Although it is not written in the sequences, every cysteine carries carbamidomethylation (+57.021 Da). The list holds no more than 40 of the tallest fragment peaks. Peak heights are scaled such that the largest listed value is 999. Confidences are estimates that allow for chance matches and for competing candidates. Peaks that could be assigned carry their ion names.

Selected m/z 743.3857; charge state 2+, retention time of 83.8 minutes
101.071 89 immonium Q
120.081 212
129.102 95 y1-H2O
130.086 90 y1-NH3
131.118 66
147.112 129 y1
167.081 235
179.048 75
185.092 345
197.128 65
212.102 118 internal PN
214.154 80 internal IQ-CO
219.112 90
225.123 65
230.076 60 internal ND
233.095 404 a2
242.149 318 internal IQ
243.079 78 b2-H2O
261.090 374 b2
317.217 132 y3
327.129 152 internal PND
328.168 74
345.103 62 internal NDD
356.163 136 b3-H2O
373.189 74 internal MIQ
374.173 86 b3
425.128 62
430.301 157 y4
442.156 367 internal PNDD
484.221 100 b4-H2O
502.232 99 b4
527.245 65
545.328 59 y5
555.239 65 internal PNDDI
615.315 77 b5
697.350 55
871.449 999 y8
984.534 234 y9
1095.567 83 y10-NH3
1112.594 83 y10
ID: EMIQLPNDDIGLK - 99%
Mods: none | Molecular formula: C64H108N16O22S | Source protein: BMA-HSP-110 (bma-hsp-110, A0A0K0IYH1) | Protein positions: 90-102 | Precursor neutral mass: 1484.757 Da | Order taken from the database: E1-M2, P6-D8, G11-L12

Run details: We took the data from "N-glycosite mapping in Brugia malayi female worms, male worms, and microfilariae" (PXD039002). The biological material was derived from Brugia malayi. The sample: material: microfilariae; time: microfilariae; treatment: PNGase F deglycosylation in 18O water; extract: total tryptic peptides (no enrichment). Protease: trypsin. Spectra from Q Exactive, fragmentation method HCD.